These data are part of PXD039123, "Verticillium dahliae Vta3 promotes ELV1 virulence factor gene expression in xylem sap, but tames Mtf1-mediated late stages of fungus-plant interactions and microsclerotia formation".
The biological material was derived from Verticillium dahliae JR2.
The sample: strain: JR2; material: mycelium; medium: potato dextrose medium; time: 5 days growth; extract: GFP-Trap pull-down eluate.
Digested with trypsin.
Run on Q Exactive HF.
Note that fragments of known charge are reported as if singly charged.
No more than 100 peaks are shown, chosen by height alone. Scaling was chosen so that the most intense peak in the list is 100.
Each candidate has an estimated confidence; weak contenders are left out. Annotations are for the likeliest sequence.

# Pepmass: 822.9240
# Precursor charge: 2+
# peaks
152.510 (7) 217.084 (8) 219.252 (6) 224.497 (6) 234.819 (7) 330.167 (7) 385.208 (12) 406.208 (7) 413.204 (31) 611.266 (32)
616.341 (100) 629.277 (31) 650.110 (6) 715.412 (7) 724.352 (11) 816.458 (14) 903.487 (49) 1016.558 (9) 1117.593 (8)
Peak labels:
217.08 DT internal
330.17 TLD internal
385.21 a4
406.21 y4
413.20 b4
611.27 b6-18
616.34 y6
629.28 b6
715.41 y7
724.35 b7-18
816.46 y8
903.49 y9
1016.56 y10
Best candidate: (-17.03)-QSTLDTLSTVPLSSGR (confidence 90%)
Chemical formula: C69H117N19O27
Error: -1.9 ppm
Backbone bonds with an ion: 7 of 15
Stretches of unproven order: Q1-L4, D5-T6, P11-L12, S13-R16